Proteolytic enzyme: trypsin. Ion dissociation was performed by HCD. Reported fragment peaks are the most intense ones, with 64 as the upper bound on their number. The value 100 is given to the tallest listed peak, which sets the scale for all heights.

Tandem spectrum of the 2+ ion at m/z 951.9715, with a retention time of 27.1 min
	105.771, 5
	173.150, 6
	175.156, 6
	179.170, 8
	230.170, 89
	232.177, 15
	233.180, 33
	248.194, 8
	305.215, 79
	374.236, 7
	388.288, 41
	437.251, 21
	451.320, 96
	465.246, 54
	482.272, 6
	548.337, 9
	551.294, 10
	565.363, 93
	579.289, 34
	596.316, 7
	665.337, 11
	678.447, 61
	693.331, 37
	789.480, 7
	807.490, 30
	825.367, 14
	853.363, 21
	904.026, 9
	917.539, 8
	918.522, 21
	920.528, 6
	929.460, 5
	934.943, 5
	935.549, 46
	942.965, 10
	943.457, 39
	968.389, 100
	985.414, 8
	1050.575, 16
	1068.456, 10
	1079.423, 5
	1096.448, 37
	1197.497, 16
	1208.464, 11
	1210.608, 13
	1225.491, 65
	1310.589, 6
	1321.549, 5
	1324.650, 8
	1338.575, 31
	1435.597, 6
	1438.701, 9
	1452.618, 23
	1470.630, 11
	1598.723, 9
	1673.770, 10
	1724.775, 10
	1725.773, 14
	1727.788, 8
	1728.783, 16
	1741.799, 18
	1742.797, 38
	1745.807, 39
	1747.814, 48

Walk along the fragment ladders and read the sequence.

The precursor, m/z 951.9715 with charge state 2+, has neutral mass 1901.928 Da.

y ladder (C-terminus first), start = water + proton (19.018):
y1 451.320: +432.302 = K(+304.21)
y2 565.363: +114.043 = N
y3 678.447: +113.084 = L/I
y4 807.490: +129.043 = E
y5 935.549: +128.059 = Q
y6 1050.575: +115.026 = D
y7 1210.608: +160.033 = C(+57.02)
y8 1324.650: +114.042 = N
y9 1438.701: +114.051 = N
Delta mass, final y ion to intact peptide (MH+): 464.23 = C(+57.02) with the terminal +304.21

b-ion series, N-terminus onward, starting at 1.007 (a proton):
b1 465.246: +464.239 = C(+57.02) with the terminal +304.21
b2 579.289: +114.043 = N
b3 693.331: +114.042 = N
b4 853.363: +160.032 = C(+57.02)
b5 968.389: +115.026 = D
b6 1096.448: +128.059 = Q
b7 1225.491: +129.043 = E
b8 1338.575: +113.084 = L/I
b9 1452.618: +114.043 = N
MH+ less water exceeds the last b ion by 432.31, corresponding to K(+304.21)

The matched peptide reads [TMTpro]-C[Carbamidomethyl]NNC[Carbamidomethyl]DQELNK[TMTpro] and has a calculated mass of 1901.922 Da. The steps do not tell L from I, so the letters chosen there are not shown by the ladders.

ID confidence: confident, 99%
Fragment annotation: b(5) (968.389), y(1) (451.320), y(2) (565.363), intact tag (305.215), b(7) (1225.491), y(3) (678.447), b(1) (465.246), y(5) (935.549), precursor-NH3++ (943.457), b(6) (1096.448), b(3) (693.331), b(2) (579.289), b(8) (1338.575), y(4) (807.490), b(9) (1452.618), y(5)-NH3 (918.522), a(1) (437.251), b(4) (853.363), y(6) (1050.575), a(7) (1197.497), a(4) (825.367), y(7) (1210.608), b(7)-NH3 (1208.464), a(3) (665.337), a(2) (551.294), a(6) (1068.456), precursor-H2O++ (942.965), y(2)-NH3 (548.337), y(9) (1438.701), y(8) (1324.650), y(5)-H2O (917.539), y(4)-H2O (789.480), a(8) (1310.589), b(9)-NH3 (1435.597), b(8)-NH3 (1321.549), b(6)-NH3 (1079.423)